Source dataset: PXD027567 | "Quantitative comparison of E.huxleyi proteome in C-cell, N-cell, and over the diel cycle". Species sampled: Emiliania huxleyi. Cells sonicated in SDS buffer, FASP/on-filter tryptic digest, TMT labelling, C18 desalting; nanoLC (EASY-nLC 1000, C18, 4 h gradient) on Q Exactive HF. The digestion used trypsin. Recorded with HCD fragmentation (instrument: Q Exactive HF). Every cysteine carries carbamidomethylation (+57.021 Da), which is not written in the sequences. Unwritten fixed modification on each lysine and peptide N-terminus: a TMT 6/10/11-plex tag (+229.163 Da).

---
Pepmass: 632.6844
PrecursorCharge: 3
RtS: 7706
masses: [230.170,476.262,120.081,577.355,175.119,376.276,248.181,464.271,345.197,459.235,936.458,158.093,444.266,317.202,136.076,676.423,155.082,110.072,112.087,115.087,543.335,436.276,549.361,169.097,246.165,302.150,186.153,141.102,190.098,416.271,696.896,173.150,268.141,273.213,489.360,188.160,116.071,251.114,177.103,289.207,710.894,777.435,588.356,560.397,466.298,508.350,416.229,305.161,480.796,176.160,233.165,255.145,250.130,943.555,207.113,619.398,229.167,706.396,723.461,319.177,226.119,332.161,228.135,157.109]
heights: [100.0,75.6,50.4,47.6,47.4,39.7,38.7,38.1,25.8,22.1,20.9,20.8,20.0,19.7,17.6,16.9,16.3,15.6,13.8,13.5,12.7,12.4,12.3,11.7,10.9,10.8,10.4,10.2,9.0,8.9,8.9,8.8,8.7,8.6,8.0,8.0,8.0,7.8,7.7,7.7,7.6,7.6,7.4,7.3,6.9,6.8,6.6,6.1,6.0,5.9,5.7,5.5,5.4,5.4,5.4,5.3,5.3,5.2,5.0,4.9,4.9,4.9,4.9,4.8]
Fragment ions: y1+ +R = 175.119, y4+ +PGF = 476.262, y8+ = 936.458, b1+ +S = 317.202, b2+ +F = 464.271, b3+ +I = 577.355, b4+ +V = 676.423, b6++ +QR = 480.796, b10++ = 710.894, y1-H2O+ = 157.109, y1-NH3+ = 158.093, y2-NH3+ = 305.161, y4-NH3+ = 459.235, b6-NH3+ = 943.555, a1+ = 289.207, a2+ = 436.276, a3+ = 549.361, int(PA-CO) = 141.102, int(PG) = 155.082, int(PA) = 169.097, int(VQ) = 228.135, int(PGF) = 302.150, int(PAY) = 332.161, Imm-R-NH3 = 112.087, Imm-F = 120.081, Imm-Y = 136.076, cleaved tag = 230.170
Leading candidate: SFIVQRPAYEPGFR (confidence 0.99)
Modifications: only the fixed ones; Calculated mass: 1895.0257 Da; Precursor mass error: +3.0 ppm; Explained intensity: 62%; Bond coverage: 7 of 13; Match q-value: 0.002; Protein: Multifunctional fusion protein (rbcS, Q4G3F3); Residues: 97-110; Species: Emiliania huxleyi; Neutral mass: 1895.031 Da; Termini: one end was not made by the enzyme